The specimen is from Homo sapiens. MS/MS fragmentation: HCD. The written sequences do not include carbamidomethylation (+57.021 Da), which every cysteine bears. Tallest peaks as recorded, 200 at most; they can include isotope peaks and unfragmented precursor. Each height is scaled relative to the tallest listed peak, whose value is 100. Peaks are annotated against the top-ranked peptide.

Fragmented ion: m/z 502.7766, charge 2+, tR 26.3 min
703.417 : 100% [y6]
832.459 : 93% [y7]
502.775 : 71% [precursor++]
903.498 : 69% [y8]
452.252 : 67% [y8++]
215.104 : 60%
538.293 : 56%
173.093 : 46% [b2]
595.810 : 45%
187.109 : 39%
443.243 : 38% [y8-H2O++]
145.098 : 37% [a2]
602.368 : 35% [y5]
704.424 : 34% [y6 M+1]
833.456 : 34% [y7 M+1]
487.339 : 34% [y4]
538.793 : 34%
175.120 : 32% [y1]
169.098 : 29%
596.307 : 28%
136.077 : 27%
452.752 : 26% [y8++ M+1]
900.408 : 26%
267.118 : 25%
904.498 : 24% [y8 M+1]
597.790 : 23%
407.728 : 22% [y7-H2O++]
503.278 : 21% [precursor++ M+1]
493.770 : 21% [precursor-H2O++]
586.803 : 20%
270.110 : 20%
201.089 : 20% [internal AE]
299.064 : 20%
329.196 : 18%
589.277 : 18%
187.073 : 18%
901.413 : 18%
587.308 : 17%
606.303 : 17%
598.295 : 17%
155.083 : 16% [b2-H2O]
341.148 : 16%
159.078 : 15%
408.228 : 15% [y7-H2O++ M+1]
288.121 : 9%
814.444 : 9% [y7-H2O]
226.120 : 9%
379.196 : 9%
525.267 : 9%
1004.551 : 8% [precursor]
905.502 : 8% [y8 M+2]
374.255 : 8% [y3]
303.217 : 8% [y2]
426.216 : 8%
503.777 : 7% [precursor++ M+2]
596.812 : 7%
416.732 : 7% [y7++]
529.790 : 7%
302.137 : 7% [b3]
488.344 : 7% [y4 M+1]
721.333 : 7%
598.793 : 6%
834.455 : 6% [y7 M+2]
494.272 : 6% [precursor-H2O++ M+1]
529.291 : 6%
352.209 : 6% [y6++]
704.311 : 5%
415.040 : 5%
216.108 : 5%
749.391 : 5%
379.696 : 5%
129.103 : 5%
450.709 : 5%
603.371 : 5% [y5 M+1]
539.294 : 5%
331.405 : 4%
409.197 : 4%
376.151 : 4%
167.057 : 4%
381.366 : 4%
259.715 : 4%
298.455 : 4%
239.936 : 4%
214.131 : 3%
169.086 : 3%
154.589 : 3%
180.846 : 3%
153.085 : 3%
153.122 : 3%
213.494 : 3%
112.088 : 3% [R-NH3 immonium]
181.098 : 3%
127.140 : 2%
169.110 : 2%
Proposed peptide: TAETDLAKR
Confidence: 99%
Mods: none | Chemical formula: C41H73N13O16 | Precursor error: +8.8 ppm | Protein match: Protein disulfide-isomerase A4 (PDIA4, P13667) | Protein positions: 238-246